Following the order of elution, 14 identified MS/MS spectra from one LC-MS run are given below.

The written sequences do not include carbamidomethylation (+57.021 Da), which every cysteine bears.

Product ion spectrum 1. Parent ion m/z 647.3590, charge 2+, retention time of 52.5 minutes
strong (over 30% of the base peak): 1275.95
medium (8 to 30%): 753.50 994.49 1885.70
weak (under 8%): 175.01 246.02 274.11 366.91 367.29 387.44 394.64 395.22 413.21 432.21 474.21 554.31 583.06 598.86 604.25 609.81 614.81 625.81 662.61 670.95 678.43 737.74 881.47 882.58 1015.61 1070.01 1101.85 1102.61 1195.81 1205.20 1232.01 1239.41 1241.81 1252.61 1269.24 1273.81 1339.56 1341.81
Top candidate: EGIIQHTQIVR (99%)
Protein: Thiol peroxidase (tpx, A0A975GLF5)
Taxon: Desulfonema magnum
Stretches of unproven order: G2-I3, T7-R11
Labelled peaks: 583.06 is y10²⁺, 678.43 is b6, 753.50 is y6, 881.47 is y7, 882.58 is y7 isotope, 994.49 is y8

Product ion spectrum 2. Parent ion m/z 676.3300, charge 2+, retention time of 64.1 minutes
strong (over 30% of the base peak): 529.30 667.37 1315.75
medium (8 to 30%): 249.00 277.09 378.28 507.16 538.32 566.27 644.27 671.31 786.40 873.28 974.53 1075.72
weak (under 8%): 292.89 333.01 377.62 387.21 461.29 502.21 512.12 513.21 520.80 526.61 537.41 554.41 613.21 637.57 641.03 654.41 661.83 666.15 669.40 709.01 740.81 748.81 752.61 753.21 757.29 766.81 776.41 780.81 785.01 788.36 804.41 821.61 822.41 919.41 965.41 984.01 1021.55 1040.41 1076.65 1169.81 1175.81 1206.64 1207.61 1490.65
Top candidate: YLTTSDPNELAK (99%)
Protein: 3-isopropylmalate dehydratase small subunit (leuD1, A0A975BLS4)
Taxon: Desulfonema magnum
Stretches of unproven order: Y1-L2, P7-E9, L10-K12
Labelled peaks: 249.00 is a2, 277.09 is b2, 378.28 is b3, 461.29 is b4-H2O, 529.30 is y10-H2O²⁺, 538.32 is a5 or y10²⁺, 566.27 is b5, 654.41 is y6-NH3, 667.37 is p-H2O²⁺, 671.31 is y6, 786.40 is y7, 873.28 is y8, 974.53 is y9, 1021.55 is b9, 1075.72 is y10, 1076.65 is y10 isotope

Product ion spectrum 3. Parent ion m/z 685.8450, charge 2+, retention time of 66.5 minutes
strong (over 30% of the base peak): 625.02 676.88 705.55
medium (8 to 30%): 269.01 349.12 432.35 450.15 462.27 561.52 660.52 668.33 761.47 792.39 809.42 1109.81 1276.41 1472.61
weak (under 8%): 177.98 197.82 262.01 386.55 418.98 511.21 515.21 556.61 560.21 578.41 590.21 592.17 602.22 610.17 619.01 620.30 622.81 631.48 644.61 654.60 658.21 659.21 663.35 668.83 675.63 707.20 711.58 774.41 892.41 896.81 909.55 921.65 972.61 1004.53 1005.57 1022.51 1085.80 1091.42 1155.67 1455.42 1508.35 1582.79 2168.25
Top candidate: GGTAYCTVVISDK (99%)
Protein: 2-oxoglutarate synthase subunit KorC (korC, A0A975BQ48)
Taxon: Desulfonema magnum
Stretches of unproven order: G1-T3, A4-Y5, D12-K13
Labelled peaks: 262.01 is y2, 269.01 is b4-H2O, 349.12 is y3, 432.35 is b5-H2O, 450.15 is b5, 462.27 is y4, 561.52 is y5, 578.41 is y10²⁺, 592.17 is b6-H2O, 610.17 is b6, 660.52 is y6, 676.88 is p-H2O²⁺, 761.47 is y7, 792.39 is b8-H2O, 892.41 is b9-NH3, 909.55 is b9, 921.65 is y8, 1004.53 is b10-H2O, 1005.57 is b10-H2O isotope, 1022.51 is b10, 1091.42 is b11-H2O, 1109.81 is b11, 1155.67 is y10

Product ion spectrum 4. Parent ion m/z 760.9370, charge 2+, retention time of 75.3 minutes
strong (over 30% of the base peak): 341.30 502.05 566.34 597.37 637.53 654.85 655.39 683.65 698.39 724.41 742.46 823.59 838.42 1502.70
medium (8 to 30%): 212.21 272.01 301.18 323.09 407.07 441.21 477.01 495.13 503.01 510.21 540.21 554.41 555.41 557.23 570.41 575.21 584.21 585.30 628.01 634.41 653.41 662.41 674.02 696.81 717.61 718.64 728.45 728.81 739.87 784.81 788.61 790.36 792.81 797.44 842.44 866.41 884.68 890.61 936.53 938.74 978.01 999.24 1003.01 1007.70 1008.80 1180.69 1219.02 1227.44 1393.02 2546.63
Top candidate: VLDGEAIVSAPKPPK (99%)
Protein: Dehydratase domain-containing protein, MaoC-like (dnm_047770, A0A975BNJ6)
Taxon: Desulfonema magnum
Stretches of unproven order: V1-L2, G4-E5, P11-K12, P13-K15
Labelled peaks: 341.30 is y3, 557.23 is a6, 566.34 is y5, 585.30 is b6, 597.37 is y12²⁺, 637.53 is y6, 654.85 is y13²⁺, 698.39 is b7, 724.41 is y7, 797.44 is b8, 823.59 is y8, 866.41 is b9-H2O, 936.53 is y9, 1007.70 is y10, 1008.80 is y10 isotope, 1180.69 is b12

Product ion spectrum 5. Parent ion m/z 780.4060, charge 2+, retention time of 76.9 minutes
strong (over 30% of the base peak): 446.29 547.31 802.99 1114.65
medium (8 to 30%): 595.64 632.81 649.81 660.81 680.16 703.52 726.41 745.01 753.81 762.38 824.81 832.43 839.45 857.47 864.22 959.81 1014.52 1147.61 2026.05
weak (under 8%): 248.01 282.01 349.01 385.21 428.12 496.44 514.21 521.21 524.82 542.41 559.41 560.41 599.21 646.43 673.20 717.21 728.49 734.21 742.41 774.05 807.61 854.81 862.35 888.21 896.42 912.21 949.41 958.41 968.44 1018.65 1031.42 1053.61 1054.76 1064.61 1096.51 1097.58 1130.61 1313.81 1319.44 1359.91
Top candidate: TVLVEADEGVTPTTK (99%)
Protein: Acetyl-CoA acetyltransferase (dnm_074420, A0A975GRY0)
Taxon: Desulfonema magnum
Stretches of unproven order: T1-V2, L3-V4, A6-D7, P12-K15
Labelled peaks: 385.21 is a4, 446.29 is y4, 542.41 is b5, 547.31 is y5, 646.43 is y6, 680.16 is y13²⁺, 703.52 is y7, 728.49 is b7, 832.43 is y8, 839.45 is b8-H2O, 857.47 is b8, 896.42 is b9-H2O, 1018.65 is y10, 1096.51 is b11-H2O, 1114.65 is b11, 1130.61 is y11-NH3, 1147.61 is y11

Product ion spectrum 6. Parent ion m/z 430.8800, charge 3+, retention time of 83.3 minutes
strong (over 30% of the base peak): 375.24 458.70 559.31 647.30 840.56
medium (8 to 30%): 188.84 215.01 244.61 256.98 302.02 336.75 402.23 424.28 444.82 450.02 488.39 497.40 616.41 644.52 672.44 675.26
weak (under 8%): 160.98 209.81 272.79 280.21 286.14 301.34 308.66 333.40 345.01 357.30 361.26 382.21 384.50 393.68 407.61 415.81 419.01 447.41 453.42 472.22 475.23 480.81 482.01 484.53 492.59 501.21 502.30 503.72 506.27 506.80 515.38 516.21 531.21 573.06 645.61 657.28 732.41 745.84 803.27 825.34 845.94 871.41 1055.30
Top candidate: FHQDFGAILDK (99%)
Protein: CO-methylating acetyl-CoA synthase (cdhC, A0A975BGZ4)
Taxon: Desulfonema magnum
Stretches of unproven order: F1-H2, Q3-F5, D10-K11
Labelled peaks: 244.61 is y4²⁺, 280.21 is y5²⁺, 308.66 is y6²⁺, 357.30 is y3-H2O, 375.24 is y3, 402.23 is b7²⁺, 450.02 is b8-H2O²⁺, 458.70 is b8²⁺, 488.39 is y4, 503.72 is y9²⁺, 515.38 is b9²⁺, 559.31 is y5, 616.41 is y6, 657.28 is b5-H2O, 675.26 is b5, 732.41 is b6, 803.27 is b7

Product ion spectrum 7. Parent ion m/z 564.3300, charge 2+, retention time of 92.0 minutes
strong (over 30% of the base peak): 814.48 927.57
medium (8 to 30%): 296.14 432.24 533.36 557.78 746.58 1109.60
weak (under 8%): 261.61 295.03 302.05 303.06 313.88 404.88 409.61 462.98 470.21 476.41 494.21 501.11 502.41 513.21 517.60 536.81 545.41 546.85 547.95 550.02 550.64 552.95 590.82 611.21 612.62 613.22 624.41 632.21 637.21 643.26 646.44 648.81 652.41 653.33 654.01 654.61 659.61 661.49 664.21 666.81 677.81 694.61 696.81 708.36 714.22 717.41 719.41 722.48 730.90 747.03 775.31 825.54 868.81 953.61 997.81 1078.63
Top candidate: ISIPALTEQR (99%)
Protein: Ribosome-recycling factor (frr, A0A975BPT4)
Taxon: Desulfonema magnum
Stretches of unproven order: I1-S2, P4-A5, Q9-R10
Labelled peaks: 296.14 is b3-H2O, 432.24 is y3, 533.36 is y4, 646.44 is y5, 814.48 is y7, 825.54 is b8, 927.57 is y8

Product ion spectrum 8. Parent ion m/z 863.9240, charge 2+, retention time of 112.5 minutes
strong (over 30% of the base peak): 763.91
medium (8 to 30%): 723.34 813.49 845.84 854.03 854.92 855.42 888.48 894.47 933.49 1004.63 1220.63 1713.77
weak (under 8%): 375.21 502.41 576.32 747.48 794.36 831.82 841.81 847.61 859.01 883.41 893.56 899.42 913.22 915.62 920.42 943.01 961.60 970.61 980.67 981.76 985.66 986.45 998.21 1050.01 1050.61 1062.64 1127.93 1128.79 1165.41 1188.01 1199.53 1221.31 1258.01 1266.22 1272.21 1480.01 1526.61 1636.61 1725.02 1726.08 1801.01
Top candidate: VTPSAGSFSVAFDNVTK (99%)
Protein: Dockerin domain-containing protein (dnm_085360, A0A975GSW1)
Taxon: Desulfonema magnum
Stretches of unproven order: V1-T2, P3-F8, D13-K17
Labelled peaks: 576.32 is y5, 723.34 is y6, 747.48 is b8, 763.91 is y15²⁺, 794.36 is y7, 854.92 is p-H2O²⁺, 893.56 is y8, 915.62 is b10-H2O, 933.49 is b10, 980.67 is y9, 1004.63 is b11, 1526.61 is y15

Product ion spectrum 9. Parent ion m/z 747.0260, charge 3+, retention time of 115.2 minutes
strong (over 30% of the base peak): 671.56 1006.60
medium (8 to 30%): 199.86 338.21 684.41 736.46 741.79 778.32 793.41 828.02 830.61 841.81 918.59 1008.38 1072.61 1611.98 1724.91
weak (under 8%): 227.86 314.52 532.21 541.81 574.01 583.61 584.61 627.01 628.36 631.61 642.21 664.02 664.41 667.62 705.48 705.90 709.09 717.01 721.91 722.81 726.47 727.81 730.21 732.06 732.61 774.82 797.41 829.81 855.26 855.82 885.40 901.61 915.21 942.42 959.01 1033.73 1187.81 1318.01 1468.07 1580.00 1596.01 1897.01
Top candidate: NLPFLVLCNHCENPPCVR (90%)
Protein: Redox complex linked to DsrAB, iron-sulfur binding subunit (dsrO, A0A975GKP3)
Taxon: Desulfonema magnum
Stretches of unproven order: P3-L5, C8-N13, P14-R18
Labelled peaks: 628.36 is y5, 671.56 is y16³⁺, 684.41 is b6, 709.09 is y17³⁺, 721.91 is y11²⁺, 778.32 is y12²⁺, 828.02 is y13²⁺, 1006.60 is y16²⁺, 1611.98 is b13

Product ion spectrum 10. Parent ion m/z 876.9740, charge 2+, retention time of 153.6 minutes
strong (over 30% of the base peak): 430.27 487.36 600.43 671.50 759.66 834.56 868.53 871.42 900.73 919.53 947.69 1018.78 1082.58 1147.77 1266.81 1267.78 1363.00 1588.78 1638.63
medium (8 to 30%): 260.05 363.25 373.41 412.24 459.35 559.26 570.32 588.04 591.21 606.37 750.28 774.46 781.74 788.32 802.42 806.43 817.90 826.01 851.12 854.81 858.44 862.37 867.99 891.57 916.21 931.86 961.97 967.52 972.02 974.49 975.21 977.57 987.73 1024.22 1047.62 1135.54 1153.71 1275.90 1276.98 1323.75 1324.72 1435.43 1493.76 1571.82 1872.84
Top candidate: YAGVSQEALYAIGGILK (99%)
Protein: Glutamine synthetase (glnA, A0A975GRT3)
Taxon: Desulfonema magnum
Stretches of unproven order: Y1-V4, L16-K17
Labelled peaks: 363.25 is a4, 373.41 is y3, 430.27 is y4, 487.36 is y5, 600.43 is y6, 606.37 is b6, 671.50 is y7, 806.43 is b8, 834.56 is y8, 867.99 is p-H2O²⁺, 891.57 is a9, 919.53 is b9, 947.69 is y9, 1018.78 is y10, 1082.58 is b10, 1135.54 is b11-H2O, 1147.77 is y11, 1153.71 is b11, 1266.81 is b12, 1267.78 is b12 isotope, 1275.90 is y12, 1323.75 is b13, 1363.00 is y13, 1493.76 is b15

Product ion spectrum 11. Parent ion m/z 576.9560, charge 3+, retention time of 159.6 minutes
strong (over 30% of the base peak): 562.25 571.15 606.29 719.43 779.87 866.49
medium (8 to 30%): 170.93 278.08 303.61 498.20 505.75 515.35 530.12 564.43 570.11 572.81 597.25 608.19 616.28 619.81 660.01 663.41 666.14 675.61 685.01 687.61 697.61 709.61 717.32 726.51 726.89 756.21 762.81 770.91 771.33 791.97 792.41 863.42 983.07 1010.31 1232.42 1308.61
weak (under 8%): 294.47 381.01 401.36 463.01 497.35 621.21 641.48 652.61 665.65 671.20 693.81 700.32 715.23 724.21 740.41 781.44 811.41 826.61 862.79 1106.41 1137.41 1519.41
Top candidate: AVEVVSDYFLNTLMK (99%)
Protein: Enoyl-CoA hydratase/isomerase (dnm_055580, A0A975GQ43)
Taxon: Desulfonema magnum
Stretches of unproven order: A1-V2, N11-L13
Labelled peaks: 278.08 is y2, 303.61 is y5²⁺, 498.20 is b5, 505.75 is b9²⁺, 515.35 is y8²⁺, 562.25 is b10²⁺, 571.15 is p-H2O³⁺, 572.81 is y9²⁺, 606.29 is y5, 616.28 is y10²⁺, 666.14 is y11²⁺, 700.32 is b7, 715.23 is y12²⁺, 717.32 is b13-H2O²⁺, 719.43 is y6, 726.51 is b13²⁺, 770.91 is y13-H2O²⁺, 779.87 is y13²⁺, 791.97 is b14²⁺, 863.42 is b8, 866.49 is y7

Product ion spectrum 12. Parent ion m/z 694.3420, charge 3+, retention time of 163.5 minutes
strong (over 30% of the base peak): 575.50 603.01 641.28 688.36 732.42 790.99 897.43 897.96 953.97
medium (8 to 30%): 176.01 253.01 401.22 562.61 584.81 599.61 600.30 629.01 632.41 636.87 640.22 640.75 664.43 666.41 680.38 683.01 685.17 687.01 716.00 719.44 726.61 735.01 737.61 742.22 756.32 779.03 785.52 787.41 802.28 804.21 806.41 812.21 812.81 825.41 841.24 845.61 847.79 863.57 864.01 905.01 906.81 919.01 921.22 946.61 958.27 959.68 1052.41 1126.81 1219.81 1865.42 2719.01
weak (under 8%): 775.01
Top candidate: GVLMGCLAGVMEAQYNVLR (90%)
Protein: Ketol-acid reductoisomerase (ilvC, A0A975GLE7)
Taxon: Desulfonema magnum
Stretches of unproven order: G1-L3, L7-A8, G9-V10, M11-E12, A13-Q14
Labelled peaks: 401.22 is b4, 562.61 is y9²⁺, 600.30 is b6-H2O, 603.01 is y10-H2O²⁺, 640.75 is y11²⁺, 664.43 is y5, 688.36 is p-H2O³⁺, 732.42 is y13²⁺, 790.99 is b15²⁺, 802.28 is b8, 812.21 is y14²⁺, 841.24 is y15²⁺, 847.79 is b16²⁺, 863.57 is y7, 897.43 is b17²⁺, 906.81 is y16²⁺, 953.97 is b18²⁺, 958.27 is b10

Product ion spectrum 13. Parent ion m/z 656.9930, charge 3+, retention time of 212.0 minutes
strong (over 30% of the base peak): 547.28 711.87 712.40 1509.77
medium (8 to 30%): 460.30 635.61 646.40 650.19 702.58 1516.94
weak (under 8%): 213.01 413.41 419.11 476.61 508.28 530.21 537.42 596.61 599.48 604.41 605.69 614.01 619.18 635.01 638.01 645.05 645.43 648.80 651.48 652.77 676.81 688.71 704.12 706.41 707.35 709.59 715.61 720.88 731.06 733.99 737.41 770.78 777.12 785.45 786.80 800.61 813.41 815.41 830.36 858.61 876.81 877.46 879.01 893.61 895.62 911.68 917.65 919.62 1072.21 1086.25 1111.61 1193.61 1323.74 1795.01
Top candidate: LTDVFMAVFDAIVSPESK (90%)
Protein: CBS domain-containing protein (dnm_014110, A0A975BH42)
Taxon: Desulfonema magnum
Stretches of unproven order: L1-M6, A7-V8, F9-D10, A11-I12, P15-K18
Labelled peaks: 460.30 is y4, 530.21 is y5-NH3, 547.28 is y5, 646.40 is y6, 702.58 is b13-H2O²⁺, 707.35 is b6, 711.87 is b13²⁺, 813.41 is y8-NH3, 830.36 is y8, 877.46 is b8, 1323.74 is b12, 1509.77 is b14

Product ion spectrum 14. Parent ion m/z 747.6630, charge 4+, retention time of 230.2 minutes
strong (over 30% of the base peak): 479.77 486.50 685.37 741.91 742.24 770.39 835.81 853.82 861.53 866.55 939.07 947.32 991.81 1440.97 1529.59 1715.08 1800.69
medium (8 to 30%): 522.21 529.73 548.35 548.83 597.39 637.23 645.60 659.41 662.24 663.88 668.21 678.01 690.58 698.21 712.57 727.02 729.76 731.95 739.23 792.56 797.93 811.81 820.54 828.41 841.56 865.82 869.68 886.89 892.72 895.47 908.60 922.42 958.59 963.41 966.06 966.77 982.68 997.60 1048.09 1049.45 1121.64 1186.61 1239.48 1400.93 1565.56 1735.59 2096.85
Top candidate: AELLGLGQSLIYSIQQTDVPMMLVVLR (90%)
Protein: Glutaconyl-CoA decarboxylase, subunit alpha (gcdA, A0A975BV09)
Taxon: Desulfonema magnum
Stretches of unproven order: A1-L6, G7-S9, S13-I14, M21-L23, V24-R27
Labelled peaks: 479.77 is y8²⁺, 486.50 is y4, 597.39 is b6, 712.57 is y6-H2O, 729.76 is b14²⁺, 841.56 is a9, 861.53 is y7, 865.82 is y15²⁺, 869.68 is b9, 908.60 is b17²⁺, 947.32 is y16²⁺, 958.59 is y8, 966.06 is b18²⁺, 982.68 is b10, 1529.59 is y13, 1715.08 is b16

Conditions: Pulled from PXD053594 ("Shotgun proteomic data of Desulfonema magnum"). Origin (species): Desulfonema magnum str. Montpellier. The sample: material: cells; medium: benzoate; extract: whole-cell lysate, in-solution tryptic digest (shotgun). The proteins were cleaved with trypsin. Acquisition instrument: Bruker Daltonics amaZon series. Low-resolution MS/MS; allow 0.5 m/z on fragment masses.